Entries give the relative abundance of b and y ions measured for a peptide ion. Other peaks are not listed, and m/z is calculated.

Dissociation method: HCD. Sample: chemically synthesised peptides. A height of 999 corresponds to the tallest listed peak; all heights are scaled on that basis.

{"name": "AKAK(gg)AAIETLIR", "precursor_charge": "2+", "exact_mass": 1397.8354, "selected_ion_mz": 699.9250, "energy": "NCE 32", "mz": [175.119, 200.139, 271.176, 288.203, 401.287, 502.335, 513.314, 564.840, 584.351, 600.359, 631.377, 655.389, 664.406, 744.461, 768.473, 815.499, 886.536, 1128.674, 1199.711], "intensity": [150, 200, 110, 70, 40, 100, 150, 80, 130, 120, 170, 50, 210, 210, 40, 480, 999, 380, 589], "annotation": ["y1", "b2", "b3", "y2", "y3", "y4", "b4", "y9^2", "b5", "y10^2", "y5", "b6", "y11^2", "y6", "b7", "y7", "y8", "y9", "y10"]}

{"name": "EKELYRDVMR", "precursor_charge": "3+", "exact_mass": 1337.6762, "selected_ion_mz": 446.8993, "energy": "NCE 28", "mz": [175.119, 306.159, 338.682, 405.228, 420.213, 476.755, 520.255, 541.277, 605.324], "intensity": [50, 20, 40, 60, 270, 410, 50, 999, 90], "annotation": ["y1", "y2", "y5^2", "y3", "y6^2", "y7^2", "y4", "y8^2", "y9^2"]}

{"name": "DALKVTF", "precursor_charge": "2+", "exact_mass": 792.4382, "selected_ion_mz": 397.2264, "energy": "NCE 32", "mz": [166.086, 187.071, 267.134, 300.155, 366.202, 428.250, 494.297, 527.319, 607.381, 628.366], "intensity": [999, 559, 400, 130, 80, 70, 599, 220, 380, 100], "annotation": ["y1", "b2", "y2", "b3", "y3", "b4", "y4", "b5", "y5", "b6"]}

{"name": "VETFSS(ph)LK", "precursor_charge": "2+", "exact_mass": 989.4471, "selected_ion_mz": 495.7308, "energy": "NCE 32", "mz": [147.113, 229.118, 260.197, 330.166, 427.195, 514.227, 661.296, 762.343, 891.386], "intensity": [420, 999, 230, 150, 60, 80, 140, 609, 70], "annotation": ["y1", "b2", "y2", "b3", "y3", "y4", "y5", "y6", "y7"]}

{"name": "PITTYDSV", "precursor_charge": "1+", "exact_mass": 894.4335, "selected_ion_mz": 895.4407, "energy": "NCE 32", "mz": [118.086, 205.118, 211.144, 312.192, 320.145, 413.239, 483.209, 576.303, 584.256, 685.304, 691.330, 778.362], "intensity": [10, 190, 969, 999, 130, 500, 110, 110, 80, 60, 410, 90], "annotation": ["y1", "y2", "b2", "b3", "y3", "b4", "y4", "b5", "y5", "y6", "b6", "b7"]}

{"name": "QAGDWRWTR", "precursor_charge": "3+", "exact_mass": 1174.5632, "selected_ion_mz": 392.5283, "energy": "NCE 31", "mz": [175.119, 276.167, 309.677, 402.717, 460.230, 462.246, 488.741, 524.260], "intensity": [120, 30, 40, 999, 40, 110, 230, 90], "annotation": ["y1", "y2", "y4^2", "y5^2", "y6^2", "y3", "y7^2", "y8^2"]}

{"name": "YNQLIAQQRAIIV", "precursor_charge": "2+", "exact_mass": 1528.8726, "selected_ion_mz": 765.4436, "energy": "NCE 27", "mz": [118.086, 231.170, 278.114, 406.172, 519.256, 558.301, 571.393, 593.820, 632.340, 650.362, 699.451, 827.510, 898.547, 1011.631, 1115.596, 1124.715, 1186.633, 1252.774, 1299.717], "intensity": [60, 260, 150, 440, 360, 140, 70, 849, 160, 290, 230, 290, 999, 689, 70, 310, 210, 110, 340], "annotation": ["y1", "y2", "b2", "b3", "b4", "b9^2", "y5", "b10^2", "b5", "b11^2", "y6", "y7", "y8", "y9", "b9", "y10", "b10", "y11", "b11"]}

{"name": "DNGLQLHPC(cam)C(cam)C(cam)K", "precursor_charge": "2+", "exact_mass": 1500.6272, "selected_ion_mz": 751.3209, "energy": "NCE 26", "mz": [147.113, 230.077, 287.099, 307.143, 400.183, 467.174, 528.241, 551.733, 608.275, 627.205, 636.786, 641.325, 693.807, 724.258, 778.384, 861.316, 974.401, 1035.468, 1102.459], "intensity": [20, 30, 190, 20, 110, 30, 70, 60, 60, 70, 180, 90, 300, 999, 450, 350, 160, 20, 160], "annotation": ["y1", "b2", "b3", "y2", "b4", "y3", "b5", "y8^2", "y9^2", "y4", "y10^2", "b6", "y11^2", "y5", "b7", "y6", "y7", "b9", "y8"]}